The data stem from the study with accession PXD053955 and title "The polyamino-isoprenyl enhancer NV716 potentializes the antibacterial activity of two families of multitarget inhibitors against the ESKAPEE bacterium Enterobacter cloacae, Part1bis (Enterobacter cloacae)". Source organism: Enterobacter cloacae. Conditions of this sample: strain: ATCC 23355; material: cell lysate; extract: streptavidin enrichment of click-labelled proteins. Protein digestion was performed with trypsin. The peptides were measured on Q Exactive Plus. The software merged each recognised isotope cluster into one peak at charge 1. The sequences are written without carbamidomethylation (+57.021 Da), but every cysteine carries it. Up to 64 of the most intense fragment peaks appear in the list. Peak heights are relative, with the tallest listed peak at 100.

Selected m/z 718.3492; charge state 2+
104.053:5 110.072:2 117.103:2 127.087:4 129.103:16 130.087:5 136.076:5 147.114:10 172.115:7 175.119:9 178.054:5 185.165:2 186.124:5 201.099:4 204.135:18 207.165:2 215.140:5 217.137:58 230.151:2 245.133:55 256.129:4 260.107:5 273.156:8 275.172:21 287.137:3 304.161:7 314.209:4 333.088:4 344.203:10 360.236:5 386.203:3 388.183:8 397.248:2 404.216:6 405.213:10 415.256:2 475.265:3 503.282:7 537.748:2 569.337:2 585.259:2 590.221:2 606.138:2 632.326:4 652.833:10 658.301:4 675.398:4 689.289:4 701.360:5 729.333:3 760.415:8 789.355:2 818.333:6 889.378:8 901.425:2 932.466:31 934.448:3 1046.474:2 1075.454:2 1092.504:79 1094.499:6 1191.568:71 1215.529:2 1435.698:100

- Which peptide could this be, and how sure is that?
  MLVCGDKEVEAGK
Match confidence: 0.99
Next best: none in contention

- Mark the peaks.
  147.11 y1 +K; 204.14 y2 +G; 275.17 y3 +A; 404.22 y4 +E; 503.28 y5 +V; 632.33 y6 +E; 760.42 y7 +K; 932.47 y9 +GD; 1092.50 y10 +C; 1191.57 y11 +V; 652.83 y12++ +L; 245.13 b2 +ML; 344.20 b3 +V; 129.10 y1-H2O; 130.09 y1-NH3; 186.12 y2-H2O; 386.20 y4-H2O; 537.75 y10-H2O++; 1215.53 b11-NH3; 217.14 a2; 1435.70 precursor; 260.11 internal VC; 333.09 internal CGD; 104.05 immonium M